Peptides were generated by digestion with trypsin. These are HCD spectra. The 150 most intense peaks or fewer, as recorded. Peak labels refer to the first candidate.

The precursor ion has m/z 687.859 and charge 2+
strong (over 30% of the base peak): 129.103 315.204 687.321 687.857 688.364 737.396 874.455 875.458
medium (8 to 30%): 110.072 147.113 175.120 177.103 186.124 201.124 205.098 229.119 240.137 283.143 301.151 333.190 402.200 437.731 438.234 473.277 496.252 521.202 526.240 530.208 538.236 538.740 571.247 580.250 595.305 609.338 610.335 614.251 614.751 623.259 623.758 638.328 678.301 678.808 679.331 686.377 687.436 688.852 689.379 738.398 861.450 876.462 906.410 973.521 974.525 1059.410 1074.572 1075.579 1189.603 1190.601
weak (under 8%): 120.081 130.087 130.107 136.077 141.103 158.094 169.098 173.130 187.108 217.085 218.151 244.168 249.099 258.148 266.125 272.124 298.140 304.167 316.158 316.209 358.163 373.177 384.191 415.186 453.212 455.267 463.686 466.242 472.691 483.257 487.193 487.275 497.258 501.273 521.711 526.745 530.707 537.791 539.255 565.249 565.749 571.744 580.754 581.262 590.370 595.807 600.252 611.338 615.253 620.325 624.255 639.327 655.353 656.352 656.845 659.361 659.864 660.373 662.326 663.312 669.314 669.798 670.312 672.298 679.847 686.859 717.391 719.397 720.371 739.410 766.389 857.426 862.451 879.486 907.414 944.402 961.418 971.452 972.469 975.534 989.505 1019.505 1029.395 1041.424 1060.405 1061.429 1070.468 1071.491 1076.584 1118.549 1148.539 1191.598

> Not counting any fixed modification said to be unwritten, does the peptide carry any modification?
No, none to report.

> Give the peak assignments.
175.120 [y1], 333.190 [y3], 496.252 [y4], 609.338 [y5], 737.396 [y6], 874.455 [y7], 437.731 [y7^2+], 973.521 [y8], 1074.572 [y9], 537.791 [y9^2+], 1189.603 [y10], 595.305 [y10^2+], 186.124 [b2], 301.151 [b3], 402.200 [b4], 501.273 [b5], 638.328 [b6], 766.389 [b7], 158.094 [y1-17], 720.371 [y6-17], 857.426 [y7-17], 169.098 [b2-17], 283.143 [b3-18], 384.191 [b4-18], 483.257 [b5-18], 620.325 [b6-18], 473.277 [a5], 610.335 [a6], 738.398 [a7], 173.130 [internal-TV-28], 201.124 [internal-TV], 217.085 [internal-DT], 266.125 [internal-HQ], 453.212 [internal-DTVH], 466.242 [internal-TVHQ], 110.072 [Imm-H], 136.077 [Imm-Y], 438.234 [y7^2+ iso1], 497.258 [y4 iso1], 595.807 [y10^2+ iso1], 611.338 [a6 iso1], 639.327 [b6 iso1], 875.458 [y7 iso1], 876.462 [y7 iso2], 974.525 [y8 iso1], 975.534 [y8 iso2], 1075.579 [y9 iso1], 1076.584 [y9 iso2], 1190.601 [y10 iso1], 1191.598 [y10 iso2]

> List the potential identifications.
GKDTVHQLYGTR
Est. probability: 0.99

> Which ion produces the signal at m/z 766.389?
The identity of the m/z 766.389 peak is b7: the first 7 residues (GKDTVHQ), charge 1+.

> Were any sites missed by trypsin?
1 missed: after K2.

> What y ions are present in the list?
y1, y3, y4, y5, y6, y7, y8, y9 and y10.

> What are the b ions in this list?
b2, b3, b4, b5, b6 and b7.